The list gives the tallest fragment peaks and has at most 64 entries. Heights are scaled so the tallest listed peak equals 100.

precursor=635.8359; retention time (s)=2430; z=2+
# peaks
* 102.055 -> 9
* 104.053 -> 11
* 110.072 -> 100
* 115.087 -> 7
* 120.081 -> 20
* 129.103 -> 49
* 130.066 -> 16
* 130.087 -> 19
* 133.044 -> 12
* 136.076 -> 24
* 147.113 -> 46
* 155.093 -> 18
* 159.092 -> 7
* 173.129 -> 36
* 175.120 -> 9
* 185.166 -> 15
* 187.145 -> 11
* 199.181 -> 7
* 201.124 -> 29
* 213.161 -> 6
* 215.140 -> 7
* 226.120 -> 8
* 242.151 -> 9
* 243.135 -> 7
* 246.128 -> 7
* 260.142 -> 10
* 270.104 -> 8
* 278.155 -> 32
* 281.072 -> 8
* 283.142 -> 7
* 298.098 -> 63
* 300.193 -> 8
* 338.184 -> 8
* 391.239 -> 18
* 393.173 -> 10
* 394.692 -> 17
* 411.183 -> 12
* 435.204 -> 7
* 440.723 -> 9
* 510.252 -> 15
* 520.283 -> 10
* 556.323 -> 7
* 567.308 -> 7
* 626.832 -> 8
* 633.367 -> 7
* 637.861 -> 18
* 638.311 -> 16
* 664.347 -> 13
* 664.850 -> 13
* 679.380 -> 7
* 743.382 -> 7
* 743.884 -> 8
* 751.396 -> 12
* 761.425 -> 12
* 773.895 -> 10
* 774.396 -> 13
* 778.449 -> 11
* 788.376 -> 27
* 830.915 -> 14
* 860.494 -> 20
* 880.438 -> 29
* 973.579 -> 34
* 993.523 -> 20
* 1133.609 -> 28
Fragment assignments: y1+ +K at 147.113, y2+ +M at 278.155, y3+ +L at 391.239, y4+ +E at 520.283, y5+ +L at 633.367, y6+ +Q at 761.425, y7+ +V at 860.494, y8+ +L at 973.579, y9+ +C(+57.02) at 1133.609, y9++ at 567.308, b2+ +HC(+57.02) at 298.098, b3+ +L at 411.183, b4+ +V at 510.252, b5+ +Q at 638.311, b6+ +L at 751.396, b7+ +E at 880.438, b7++ at 440.723, b8+ +L at 993.523, y1-H2O+ at 129.103, y1-NH3+ at 130.087, y2-H2O+ at 260.142, b3-H2O+ at 393.173, a2+ at 270.104, precursor-H2O++ at 626.832, LV-CO internal at 185.166, LV internal at 213.161, LE-CO internal at 215.140, QL internal at 242.151, LE internal at 243.135, imm. E at 102.055, imm. M at 104.053, imm. H at 110.072, imm. C(cam) at 133.044
Sequences that fit:
- HC(+57.02)LVQLELMK, 0.99
Formula: C55H95N15O15S2
Theoretical neutral mass: 1269.6573 Da
Precursor mass error: -0.1 ppm
Explained intensity: 63%
Stretches of unproven order: none

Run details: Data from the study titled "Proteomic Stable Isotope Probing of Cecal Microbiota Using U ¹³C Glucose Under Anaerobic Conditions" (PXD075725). Sample details: organism: mouse cecal microbiota; treatment: 100% U-13C glucose labelling; medium: deoxygenated M9 medium with 0.3 g/L sodium thioglycolate; setting: anaerobic incubation. Proteins were proteolysed with trypsin. Fragmentation was carried out by HCD, with Orbitrap Fusion Lumos as the instrument.